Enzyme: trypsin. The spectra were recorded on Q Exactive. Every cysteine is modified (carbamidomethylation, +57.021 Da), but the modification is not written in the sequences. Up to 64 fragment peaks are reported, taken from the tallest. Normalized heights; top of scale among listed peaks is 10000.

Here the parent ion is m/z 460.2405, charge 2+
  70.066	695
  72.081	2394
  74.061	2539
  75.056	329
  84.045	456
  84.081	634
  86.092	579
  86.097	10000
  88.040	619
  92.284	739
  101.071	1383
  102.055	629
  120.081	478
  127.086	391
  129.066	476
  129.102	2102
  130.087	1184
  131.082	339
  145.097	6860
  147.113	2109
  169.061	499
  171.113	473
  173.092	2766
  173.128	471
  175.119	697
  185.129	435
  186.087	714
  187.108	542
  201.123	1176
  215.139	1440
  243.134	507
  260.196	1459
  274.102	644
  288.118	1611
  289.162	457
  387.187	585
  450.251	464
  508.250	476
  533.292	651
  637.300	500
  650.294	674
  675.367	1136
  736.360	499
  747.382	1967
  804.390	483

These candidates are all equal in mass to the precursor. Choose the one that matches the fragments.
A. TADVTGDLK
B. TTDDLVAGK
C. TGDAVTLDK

A fits best. Matched b and y fragment ions: 7 for A, 1 for B and 2 for C.

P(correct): 98%
Peaks accounted for: 86.097 (immonium L/I); 145.097 (a2+); 173.092 (b2+); 74.061 (a1+); 72.081 (immonium V); 147.113 (y1+); 129.102 (y1-H2O+); 747.382 (y7+); 288.118 (b3+); 260.196 (y2+); 130.087 (y1-NH3+); 201.123 (internal VT); 533.292 (y5+); 274.102 (internal TGD); 84.081 (immonium K-NH3); 88.040 (immonium D); 387.187 (b4+); 173.128 (internal VT-CO)